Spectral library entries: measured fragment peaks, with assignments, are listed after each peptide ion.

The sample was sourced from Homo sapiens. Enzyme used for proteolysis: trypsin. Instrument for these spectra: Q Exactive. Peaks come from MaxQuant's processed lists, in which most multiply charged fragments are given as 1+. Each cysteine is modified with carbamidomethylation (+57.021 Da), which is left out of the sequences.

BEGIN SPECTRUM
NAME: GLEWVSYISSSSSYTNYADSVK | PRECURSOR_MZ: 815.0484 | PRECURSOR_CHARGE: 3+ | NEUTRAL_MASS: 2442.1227
[171.1124:55] <b2>
[175.1186:6]
[199.0708:6]
[199.1797:8]
[223.1073:29] <int. SY-CO>
[226.0829:6]
[226.1183:40]
[237.1278:5]
[240.8917:5]
[244.0926:8]
[246.1804:17] <y2>
[248.0108:7]
[249.1586:7]
[251.1018:27] <int. SY>
[258.1606:8] <int. WV-CO>
[277.1571:6]
[286.1560:9] <int. WV>
[300.1549:19] <b3>
[309.1551:6]
[316.1277:9] <int. EW>
[327.1663:8]
[332.1613:7]
[333.2143:9] <y3>
[355.1720:5]
[416.6360:4]
[448.2405:19] <y4>
[458.2430:6]
[486.2300:8] <b4>
[515.2134:5]
[519.2761:30] <y5>
[548.2723:5]
[553.2271:8]
[557.3033:6] <a5>
[585.2984:8] <b5>
[586.3947:8]
[682.3394:28] <y6>
[684.3724:10]
[693.3764:21]
[715.8209:6]
[751.5756:5]
[796.3824:37] <y7>
[811.7866:6]
[849.4036:8]
[897.4321:100] <y8>
[912.5192:26]
[1044.9723:10]
[1059.5878:22]
[1060.4910:32] <y9>
[1086.5735:6]
[1147.5280:12] <y10>
[1160.6383:37]
[1234.5627:12] <y11>
[1322.5919:8]
[1495.6658:37] <y14>
[1608.7870:7]
END SPECTRUM
Confidence: 0.99

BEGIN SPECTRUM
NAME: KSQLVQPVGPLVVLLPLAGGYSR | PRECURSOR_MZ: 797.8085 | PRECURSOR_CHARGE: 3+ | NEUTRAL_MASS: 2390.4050
[183.1488:9] <int. PL-CO>
[197.1280:3] <int. PV>
[201.1234:4]
[203.6970:2]
[211.1436:5] <int. PL>
[212.2399:2]
[213.1598:3] <int. LV>
[215.1385:2]
[217.2793:2]
[229.1178:3]
[240.1707:3]
[243.1075:2]
[258.0907:3]
[298.8990:2]
[325.1878:2] <int. VQP>
[368.2309:2]
[410.7174:15] <y8^2>
[413.2151:9]
[427.2621:3]
[467.2626:2] <y9^2>
[490.7606:2]
[517.8036:3] <b10^2>
[538.2648:3]
[539.2590:10] <y5>
[552.3355:2]
[556.3414:9] <b5>
[563.3550:3] <int. PVGPLV>
[609.8759:3]
[610.2959:12] <y6>
[633.3619:4]
[673.4040:4] <b13^2>
[684.4005:10] <b6>
[691.4184:3]
[753.4366:2]
[785.3967:4]
[786.4111:4]
[803.4016:3] <y8-NH3>
[820.4295:100] <y8>
[880.5291:5] <b8>
[888.4885:3]
[933.5148:14] <y9>
[937.5422:9] <b9>
[951.4974:10]
[1046.5996:18] <y10>
[1145.6729:4] <y11>
[1147.6855:14] <b11>
[1246.7482:17] <b12>
[1571.9662:3] <b15>
[2340.1104:3]
END SPECTRUM
Confidence: 0.99